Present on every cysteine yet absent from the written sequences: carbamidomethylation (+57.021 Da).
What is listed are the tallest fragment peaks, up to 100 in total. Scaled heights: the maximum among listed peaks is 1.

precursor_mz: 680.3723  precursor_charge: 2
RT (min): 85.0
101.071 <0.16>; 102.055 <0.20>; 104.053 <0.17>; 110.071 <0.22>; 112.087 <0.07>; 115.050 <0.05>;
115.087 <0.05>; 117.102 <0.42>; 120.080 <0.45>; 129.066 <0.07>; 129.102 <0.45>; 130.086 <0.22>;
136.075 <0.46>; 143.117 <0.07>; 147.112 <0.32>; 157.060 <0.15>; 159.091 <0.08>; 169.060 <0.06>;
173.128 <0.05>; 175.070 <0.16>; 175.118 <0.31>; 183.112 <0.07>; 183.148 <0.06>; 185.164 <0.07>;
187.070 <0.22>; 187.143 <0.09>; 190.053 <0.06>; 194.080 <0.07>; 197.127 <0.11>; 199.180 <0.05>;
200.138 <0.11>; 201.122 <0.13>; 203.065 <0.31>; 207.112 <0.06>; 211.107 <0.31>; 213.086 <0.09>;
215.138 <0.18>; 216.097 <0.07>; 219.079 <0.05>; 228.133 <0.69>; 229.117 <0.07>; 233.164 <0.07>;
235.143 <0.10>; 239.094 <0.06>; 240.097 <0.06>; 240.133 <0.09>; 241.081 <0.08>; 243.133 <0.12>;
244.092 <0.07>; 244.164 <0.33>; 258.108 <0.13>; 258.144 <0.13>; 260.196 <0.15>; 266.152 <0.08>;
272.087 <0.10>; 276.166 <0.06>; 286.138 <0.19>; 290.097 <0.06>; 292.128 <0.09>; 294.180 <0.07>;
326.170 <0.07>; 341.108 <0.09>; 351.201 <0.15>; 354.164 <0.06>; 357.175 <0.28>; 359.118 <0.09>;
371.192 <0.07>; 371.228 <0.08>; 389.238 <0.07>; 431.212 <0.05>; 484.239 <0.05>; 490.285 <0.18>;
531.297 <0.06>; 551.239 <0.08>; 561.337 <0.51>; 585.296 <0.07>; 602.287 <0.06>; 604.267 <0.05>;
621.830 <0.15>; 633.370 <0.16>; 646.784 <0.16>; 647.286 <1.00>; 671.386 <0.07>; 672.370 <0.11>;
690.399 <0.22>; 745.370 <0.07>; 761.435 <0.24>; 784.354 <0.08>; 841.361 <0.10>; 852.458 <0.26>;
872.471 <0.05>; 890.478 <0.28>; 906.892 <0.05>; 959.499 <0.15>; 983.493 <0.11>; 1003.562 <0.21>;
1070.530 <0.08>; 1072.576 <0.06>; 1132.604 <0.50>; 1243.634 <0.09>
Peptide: VQELEASITELK [0.99]
Modifications: none | Molecular formula: C59H102N14O22 | Monoisotopic mass: 1358.7293 Da | Precursor mass error: +0.5 ppm | Explained intensity: 33% | Bond coverage: 9 of 11 | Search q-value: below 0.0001 | Source protein: Golgin A2 (GOLGA2, A0A671V0P9) | Location: 478-489 | Organism: Sparus aurata | Precursor neutral mass: 1358.730 Da | Order not shown by the fragments: V1-Q2, S7-I8
Fragment assignments: 228.13 -> b2+ | 1132.60 -> y10+ | 129.10 -> y1-H2O+ | 147.11 -> y1+ | 211.11 -> b2-NH3+ | 357.18 -> b3+ | 890.48 -> y8+ | 761.44 -> y7+ | 690.40 -> y6+ | 130.09 -> y1-NH3+ | 1003.56 -> y9+ | 102.06 -> immonium E | 490.29 -> y4+ | 101.07 -> immonium Q | 621.83 -> y11-H2O++ | 260.20 -> y2+ | 200.14 -> a2+ | 1243.63 -> y11-NH3+ | 371.23 -> y3-H2O+ | 389.24 -> y3+ | 371.19 -> internal QEL | 431.21 -> internal SITE | 872.47 -> y8-H2O+
Likely also present: SDSSMYQPLGFK, charge 2, m/z 680.32; its peaks: 203.07 -> b2+ | 290.10 -> b3+ | 294.18 -> y2+ | 351.20 -> y3+ | 561.34 -> y5+ | 852.46 -> y7+ | 983.49 -> y8+ | 1070.53 -> y9+

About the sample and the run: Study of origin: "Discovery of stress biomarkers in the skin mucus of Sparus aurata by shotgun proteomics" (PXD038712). Sample: Sparus aurata. Experimental condition: material: skin mucus; treatment: repeated net-handling. The proteins were cleaved with trypsin. Data acquired on Q Exactive.